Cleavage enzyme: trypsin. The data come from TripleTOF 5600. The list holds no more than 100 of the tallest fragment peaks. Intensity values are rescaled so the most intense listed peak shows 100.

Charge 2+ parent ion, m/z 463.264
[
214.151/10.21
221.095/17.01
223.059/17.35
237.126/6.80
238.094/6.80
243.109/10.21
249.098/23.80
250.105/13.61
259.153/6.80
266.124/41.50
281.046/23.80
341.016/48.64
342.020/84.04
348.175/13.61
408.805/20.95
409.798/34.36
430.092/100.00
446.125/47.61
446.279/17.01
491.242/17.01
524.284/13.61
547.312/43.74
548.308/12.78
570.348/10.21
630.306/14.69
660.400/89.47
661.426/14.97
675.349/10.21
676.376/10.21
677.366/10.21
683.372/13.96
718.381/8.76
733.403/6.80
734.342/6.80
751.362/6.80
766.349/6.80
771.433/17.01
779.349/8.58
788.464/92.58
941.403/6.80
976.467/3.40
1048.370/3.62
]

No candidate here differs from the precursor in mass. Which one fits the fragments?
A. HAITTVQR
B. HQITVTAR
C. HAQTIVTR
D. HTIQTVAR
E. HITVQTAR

B: HQITVTAR.

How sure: secure
Fragment matches: y4 446.279, y5 547.312, y6 660.400, y7 788.464, b2 266.124, y7-NH3 771.433, b2-NH3 249.098, b7-H2O 733.403